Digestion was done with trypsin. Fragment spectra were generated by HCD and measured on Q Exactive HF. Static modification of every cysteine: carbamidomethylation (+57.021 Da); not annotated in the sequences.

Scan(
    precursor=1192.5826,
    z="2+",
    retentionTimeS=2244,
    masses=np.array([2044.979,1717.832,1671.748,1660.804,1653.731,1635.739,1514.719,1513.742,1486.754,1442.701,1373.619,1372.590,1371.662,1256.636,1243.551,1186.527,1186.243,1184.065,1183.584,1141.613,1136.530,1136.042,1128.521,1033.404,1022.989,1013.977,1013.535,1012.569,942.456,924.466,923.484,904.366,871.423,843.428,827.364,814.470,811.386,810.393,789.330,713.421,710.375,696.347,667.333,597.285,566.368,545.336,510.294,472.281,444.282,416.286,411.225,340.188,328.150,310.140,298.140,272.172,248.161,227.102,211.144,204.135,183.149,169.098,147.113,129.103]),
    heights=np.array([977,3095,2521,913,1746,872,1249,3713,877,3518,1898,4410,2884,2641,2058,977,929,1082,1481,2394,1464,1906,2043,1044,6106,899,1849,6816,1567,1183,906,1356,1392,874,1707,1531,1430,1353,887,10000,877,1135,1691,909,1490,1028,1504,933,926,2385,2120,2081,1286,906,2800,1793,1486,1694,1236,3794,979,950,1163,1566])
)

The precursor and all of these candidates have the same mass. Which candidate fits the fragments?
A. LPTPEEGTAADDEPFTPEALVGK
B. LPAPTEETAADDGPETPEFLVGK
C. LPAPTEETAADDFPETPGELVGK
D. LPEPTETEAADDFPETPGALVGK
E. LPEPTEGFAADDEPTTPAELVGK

Option E: LPEPTEGFAADDEPTTPAELVGK. Tally of matched b and y ions: 11 for A, 5 for B, 6 for C, 10 for D and 26 for E.

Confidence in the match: confident, 99%
Annotated peaks: y1-H2O at 129.103, y1 at 147.113, internal PA at 169.098, a2 at 183.149, y2 at 204.135, b2 at 211.144, internal PE at 227.102, internal PAE at 298.140, internal EPT-H2O at 310.140, internal EPT at 328.150, b3 at 340.188, internal PAEL at 411.225, y4 at 416.286, internal PAELV at 510.294, y5 at 545.336, b6 at 667.333, y7 at 713.421, y8 at 814.470, a8 at 843.428, b8 at 871.423, b9 at 942.456, y10 at 1012.569, y20-H2O++ at 1013.977, y20++ at 1022.989, b11 at 1128.521, y22++ at 1136.042, y11 at 1141.613, prec-H2O++ at 1183.584, prec-NH3++ at 1184.065, b12 at 1243.551, y12 at 1256.636, y13 at 1371.662, b13 at 1372.590, y14 at 1442.701, y15 at 1513.742, b16-H2O at 1653.731, y16 at 1660.804, b16 at 1671.748, y17 at 1717.832, y20 at 2044.979